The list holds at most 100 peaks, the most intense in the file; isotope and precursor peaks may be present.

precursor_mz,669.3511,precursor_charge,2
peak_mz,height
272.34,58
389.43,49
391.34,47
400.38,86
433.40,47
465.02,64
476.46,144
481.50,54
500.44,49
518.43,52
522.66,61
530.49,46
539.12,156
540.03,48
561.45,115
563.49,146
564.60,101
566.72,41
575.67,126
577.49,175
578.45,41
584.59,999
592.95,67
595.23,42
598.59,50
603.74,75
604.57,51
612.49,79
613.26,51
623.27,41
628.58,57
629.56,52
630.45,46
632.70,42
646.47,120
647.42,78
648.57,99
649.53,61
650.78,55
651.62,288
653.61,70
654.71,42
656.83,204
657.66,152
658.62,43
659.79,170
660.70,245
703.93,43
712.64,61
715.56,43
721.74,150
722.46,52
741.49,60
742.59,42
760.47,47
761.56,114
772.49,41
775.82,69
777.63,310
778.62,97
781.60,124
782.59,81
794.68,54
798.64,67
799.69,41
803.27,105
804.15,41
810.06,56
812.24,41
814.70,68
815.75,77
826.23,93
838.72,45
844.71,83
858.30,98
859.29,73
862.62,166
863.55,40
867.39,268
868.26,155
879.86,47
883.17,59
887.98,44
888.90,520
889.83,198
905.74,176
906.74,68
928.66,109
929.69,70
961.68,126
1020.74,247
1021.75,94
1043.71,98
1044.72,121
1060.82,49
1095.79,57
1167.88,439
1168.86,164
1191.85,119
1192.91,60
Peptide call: AVFDQLSTSLEK, probability 99%
Mods: none; Chemical formula: C59H96N14O21; Intensity explained: 39%; Backbone bonds with an ion: 8 of 11; Observed mass: 1336.688 Da; Peptide ends: one end was not made by the enzyme; Order not shown by the fragments: A1-V2, L6-S7, L10-E11
Assignments: 389.43 = y3; 433.40 = b4; 476.46 = y4; 561.45 = b5; 577.49 = y5; 578.45 = y5 M+1; 584.59 = y10++; 646.47 = y6-H2O; 660.70 = precursor-H2O++; 761.56 = b7; 777.63 = y7; 778.62 = y7 M+1; 862.62 = b8; 863.55 = b8 M+1; 905.74 = y8; 906.74 = y8 M+1; 1020.74 = y9; 1021.75 = y9 M+1; 1044.72 = b10-H2O; 1167.88 = y10; 1168.86 = y10 M+1; 1191.85 = b11; 1192.91 = b11 M+1

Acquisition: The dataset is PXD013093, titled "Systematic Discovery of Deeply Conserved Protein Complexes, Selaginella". Species sampled: Selaginella moellendorffii. The sample: run type: fraction series; material: green tissue; extract: native protein extract, size exclusion chromatography; fraction: SEC fraction 26. The protease used was trypsin. Recorded on Orbitrap Fusion Lumos. Fragments were measured at unit resolution, so match them within 0.5 m/z.